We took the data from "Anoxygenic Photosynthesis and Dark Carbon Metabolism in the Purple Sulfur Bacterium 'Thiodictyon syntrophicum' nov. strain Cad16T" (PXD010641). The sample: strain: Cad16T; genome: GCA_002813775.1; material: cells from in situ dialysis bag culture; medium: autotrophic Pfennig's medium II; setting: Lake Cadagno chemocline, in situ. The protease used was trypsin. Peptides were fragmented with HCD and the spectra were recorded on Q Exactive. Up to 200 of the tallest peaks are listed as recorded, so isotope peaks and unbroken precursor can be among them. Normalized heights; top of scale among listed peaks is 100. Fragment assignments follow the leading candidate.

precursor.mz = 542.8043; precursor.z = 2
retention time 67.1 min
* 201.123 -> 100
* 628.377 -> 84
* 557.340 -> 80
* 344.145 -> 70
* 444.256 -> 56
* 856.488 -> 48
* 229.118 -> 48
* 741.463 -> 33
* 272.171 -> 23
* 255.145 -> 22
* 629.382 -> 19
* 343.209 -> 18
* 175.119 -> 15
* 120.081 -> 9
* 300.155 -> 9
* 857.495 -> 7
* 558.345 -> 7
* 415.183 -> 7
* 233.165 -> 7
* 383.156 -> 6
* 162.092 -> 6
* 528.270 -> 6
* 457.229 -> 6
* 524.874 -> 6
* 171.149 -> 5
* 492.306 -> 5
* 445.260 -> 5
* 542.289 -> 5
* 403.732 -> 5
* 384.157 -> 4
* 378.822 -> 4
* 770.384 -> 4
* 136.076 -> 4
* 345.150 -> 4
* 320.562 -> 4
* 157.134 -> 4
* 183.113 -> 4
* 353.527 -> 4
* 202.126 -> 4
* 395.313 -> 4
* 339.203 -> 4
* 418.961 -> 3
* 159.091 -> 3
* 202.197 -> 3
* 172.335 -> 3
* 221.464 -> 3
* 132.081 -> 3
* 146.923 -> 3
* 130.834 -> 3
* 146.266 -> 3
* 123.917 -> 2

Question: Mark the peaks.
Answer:
175.119 y1
272.171 y2
343.209 y3
444.256 y4
557.340 y5
628.377 y6
741.463 y7
856.488 y8
229.118 b2
344.145 b3
457.229 b4
528.270 b5
255.145 y2-NH3
201.123 a2
300.155 internal DLA
202.126 a2 M+1
345.150 b3 M+1
445.260 y4 M+1
558.345 y5 M+1
629.382 y6 M+1
857.495 y8 M+1

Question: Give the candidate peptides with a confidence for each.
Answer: DLDLAITAPR, probability 99%

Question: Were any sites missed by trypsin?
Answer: None present.

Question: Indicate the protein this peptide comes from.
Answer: NADH-quinone oxidoreductase subunit C (nuoC, A0A2K8UDY9), residues 97 to 106.

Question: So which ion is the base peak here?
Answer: The peak at m/z 201.123 comes from a2, that is, the first 2 residues (DL), charge 1+, minus CO.

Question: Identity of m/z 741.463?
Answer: m/z 741.463 represents y7, namely the last 7 residues (LAITAPR), charge 1+.